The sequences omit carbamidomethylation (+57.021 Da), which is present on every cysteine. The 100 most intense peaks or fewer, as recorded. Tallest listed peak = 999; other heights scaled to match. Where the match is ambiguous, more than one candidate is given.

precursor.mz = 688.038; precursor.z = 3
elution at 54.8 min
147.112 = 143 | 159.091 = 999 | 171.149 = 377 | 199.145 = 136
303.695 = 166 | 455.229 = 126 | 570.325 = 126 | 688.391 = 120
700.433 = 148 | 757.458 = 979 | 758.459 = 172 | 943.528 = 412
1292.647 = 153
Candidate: VVSISNAVDAYWGIQQAIK - 90%
Modified residues: none | Chemical formula: C94H148N24O28 | Theoretical neutral mass: 2061.0895 Da | Explained intensity: 90% | Protein: Pyruvate dehydrogenase E1 component subunit beta (RAM_47270, A0A9R0UE81) | Location: 148-166
What each peak is: y1 = 147.112; y6 = 700.433; y7 = 757.458; y8 = 943.528; y11 = 1292.647; b2 = 199.145; y5-NH3 = 570.325; a2 = 171.149; W immonium = 159.091; y7 M+1 = 758.459

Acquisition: The sample originates from Amycolatopsis mediterranei S699. The sample: material: cells. The peptides result from digestion with trypsin. The instrument was Q Exactive.